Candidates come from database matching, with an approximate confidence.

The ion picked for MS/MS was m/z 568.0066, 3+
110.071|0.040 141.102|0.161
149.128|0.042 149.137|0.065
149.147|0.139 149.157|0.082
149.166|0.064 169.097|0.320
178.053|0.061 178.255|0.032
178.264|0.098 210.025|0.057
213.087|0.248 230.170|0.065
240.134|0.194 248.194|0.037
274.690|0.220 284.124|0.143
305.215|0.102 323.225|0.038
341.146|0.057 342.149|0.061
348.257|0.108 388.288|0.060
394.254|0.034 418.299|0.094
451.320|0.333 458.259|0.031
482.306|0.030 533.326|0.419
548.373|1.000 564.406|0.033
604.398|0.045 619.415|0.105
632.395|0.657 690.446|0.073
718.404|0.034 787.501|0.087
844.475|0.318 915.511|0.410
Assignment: [+304.2071]-IDVPDAPAAPK[+304.2071] (confidence 0.99)
Elemental formula: C65[13C]14H130N14[15N]4O22
Matched intensity: 80%
Cleavages seen: 9 of 10
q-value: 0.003
Taxon: Mus musculus
Measured neutral mass: 1700.998 Da
Cleavage: one end was not made by the enzyme
Fragment ions:
548.373  y2
632.395  b3
533.326  b2
915.511  b6
451.320  y1
169.097  internal AP
844.475  b5
213.087  internal PD
274.690  y2++
240.134  internal APA
141.102  internal AP-CO
284.124  internal PDA
619.415  y3
305.215  whole tag
418.299  b1
787.501  y5
690.446  y4
604.398  a3
394.254  y5++

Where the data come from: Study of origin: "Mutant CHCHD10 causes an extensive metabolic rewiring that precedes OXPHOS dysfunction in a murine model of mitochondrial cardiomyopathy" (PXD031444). Sampled organism(s): Mus musculus. Digestion enzyme: trypsin. Tandem mass spectra were obtained on Orbitrap Fusion Lumos by means of HCD fragmentation.